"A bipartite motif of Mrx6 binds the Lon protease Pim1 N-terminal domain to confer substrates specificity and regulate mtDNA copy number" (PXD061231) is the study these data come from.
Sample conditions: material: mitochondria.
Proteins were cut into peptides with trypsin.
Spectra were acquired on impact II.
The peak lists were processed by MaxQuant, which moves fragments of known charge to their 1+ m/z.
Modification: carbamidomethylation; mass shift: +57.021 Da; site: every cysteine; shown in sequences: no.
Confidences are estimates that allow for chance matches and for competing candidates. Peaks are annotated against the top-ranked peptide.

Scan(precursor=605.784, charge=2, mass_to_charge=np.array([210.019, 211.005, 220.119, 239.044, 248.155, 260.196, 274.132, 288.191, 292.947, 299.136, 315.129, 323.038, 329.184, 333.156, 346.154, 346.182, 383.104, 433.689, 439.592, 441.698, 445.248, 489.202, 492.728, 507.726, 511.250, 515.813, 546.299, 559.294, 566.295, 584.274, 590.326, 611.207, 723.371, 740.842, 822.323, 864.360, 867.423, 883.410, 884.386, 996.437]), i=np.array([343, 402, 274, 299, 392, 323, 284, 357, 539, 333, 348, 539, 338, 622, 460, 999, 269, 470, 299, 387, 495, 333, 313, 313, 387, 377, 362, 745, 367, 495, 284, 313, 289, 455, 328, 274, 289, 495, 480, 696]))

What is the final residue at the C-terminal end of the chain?
Arginine, symbol R.

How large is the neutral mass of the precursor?
The expression (m/z − 1.00728) × 2 evaluates to 1209.553 Da.

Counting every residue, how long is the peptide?
Residue count: 10.

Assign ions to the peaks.
m/z 346.182: y3 +GNR
m/z 445.248: y4 +V
m/z 559.294: y5 +N
m/z 441.698: y7²⁺ +CY
m/z 996.437: y8 +N
m/z 329.184: b3 +TLN

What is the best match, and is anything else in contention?
1. TLNCYNVGNR (99%)